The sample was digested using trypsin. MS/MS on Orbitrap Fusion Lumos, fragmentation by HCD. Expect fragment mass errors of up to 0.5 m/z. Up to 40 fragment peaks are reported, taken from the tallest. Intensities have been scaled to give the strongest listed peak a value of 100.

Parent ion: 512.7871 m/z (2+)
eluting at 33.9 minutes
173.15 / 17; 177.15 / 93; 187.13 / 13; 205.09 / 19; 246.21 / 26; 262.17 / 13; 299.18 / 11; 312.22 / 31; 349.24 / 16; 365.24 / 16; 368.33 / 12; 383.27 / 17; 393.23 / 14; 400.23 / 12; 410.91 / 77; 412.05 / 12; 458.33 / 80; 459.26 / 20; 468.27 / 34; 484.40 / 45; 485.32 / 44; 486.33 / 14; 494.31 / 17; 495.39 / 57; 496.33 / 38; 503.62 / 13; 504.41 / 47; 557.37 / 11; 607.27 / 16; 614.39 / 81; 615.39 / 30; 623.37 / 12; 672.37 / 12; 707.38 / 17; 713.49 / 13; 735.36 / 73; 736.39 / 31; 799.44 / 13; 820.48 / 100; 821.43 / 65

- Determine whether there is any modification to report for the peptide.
  Yes, it has cyclisation to pyroglutamate on the N-terminus.

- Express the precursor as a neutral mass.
  Subtract 1.00728 from the m/z and multiply the result by 2: 1023.560 Da.

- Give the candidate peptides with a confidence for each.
  (pyro)-QVTVGVPDVK, 98%

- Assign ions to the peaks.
  y2 +VK: 246.21
y4 +PD: 458.33
y5 +V: 557.37
y6 +G: 614.39
y7 +V: 713.49
b3 +(pyro)-QVT: 312.22
b5 +VG: 468.27
b4-H2O: 393.23
a4: 383.27
prec-H2O++: 503.62
y4 isotope: 459.26
y6 isotope: 615.39

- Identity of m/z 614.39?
  The peak at m/z 614.39 is y6: the last 6 residues (GVPDVK), charge 1+.

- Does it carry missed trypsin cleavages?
  No, none.

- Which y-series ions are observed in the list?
  y2, y4, y5, y6 and y7.

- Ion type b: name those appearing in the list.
  b3 and b5.